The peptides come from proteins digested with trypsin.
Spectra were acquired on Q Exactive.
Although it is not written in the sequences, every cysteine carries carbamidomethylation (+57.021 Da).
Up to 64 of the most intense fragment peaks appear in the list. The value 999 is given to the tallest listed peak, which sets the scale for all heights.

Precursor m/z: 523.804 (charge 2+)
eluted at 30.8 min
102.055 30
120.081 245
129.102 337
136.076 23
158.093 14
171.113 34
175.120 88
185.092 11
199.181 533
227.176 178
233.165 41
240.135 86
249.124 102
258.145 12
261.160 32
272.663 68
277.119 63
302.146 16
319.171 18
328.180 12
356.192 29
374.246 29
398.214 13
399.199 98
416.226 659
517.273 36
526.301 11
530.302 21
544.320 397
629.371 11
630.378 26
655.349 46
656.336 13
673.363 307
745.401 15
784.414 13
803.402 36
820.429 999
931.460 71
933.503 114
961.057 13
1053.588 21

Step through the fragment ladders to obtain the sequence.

The uncharged mass of the precursor at m/z 523.804 (2+) is 1045.593 Da.

Reading the y ions from the C-terminus, with water plus a proton (19.018) as the start:
y1 175.120: +156.102 = R
y3 319.171: +144.051 = a gap that may be G + S (this step gives no order)
y4 416.226: +97.055 = P
y5 544.320: +128.094 = K
y6 673.363: +129.043 = E
y7 820.429: +147.066 = F
y8 933.503: +113.074 = L/I
Step from the last y ion to MH+: 113.10 = L/I

The b ions, taken from the N-terminus, build up from a proton (1.007):
b2 227.176: +226.169 = a gap consistent with L/I + L/I
b3 374.246: +147.070 = F

Partial sequence: LLFEKP<gap 144.051>R. L stands for leucine or isoleucine, which have the same mass.

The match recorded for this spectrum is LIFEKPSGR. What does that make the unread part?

- SG: calculated 144.053, observed 144.051
Whole peptide: calculated 1045.592 Da, measured 1045.593.

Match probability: 99%
What each peak is:
175.120: y1+
319.171: y3+
416.226: y4+
544.320: y5+
272.663: y5++
673.363: y6+
820.429: y7+
933.503: y8+
227.176: b2+
374.246: b3+
158.093: y1-NH3+
302.146: y3-NH3+
398.214: y4-H2O+
399.199: y4-NH3+
655.349: y6-H2O+
656.336: y6-NH3+
328.180: y6-H2O++
803.402: y7-NH3+
199.181: a2+
185.092: PS internal
233.165: IF-CO internal
240.135: EK-H2O internal
249.124: FE-CO internal
258.145: EK internal
261.160: IF internal
277.119: FE internal
102.055: Imm-E
120.081: Imm-F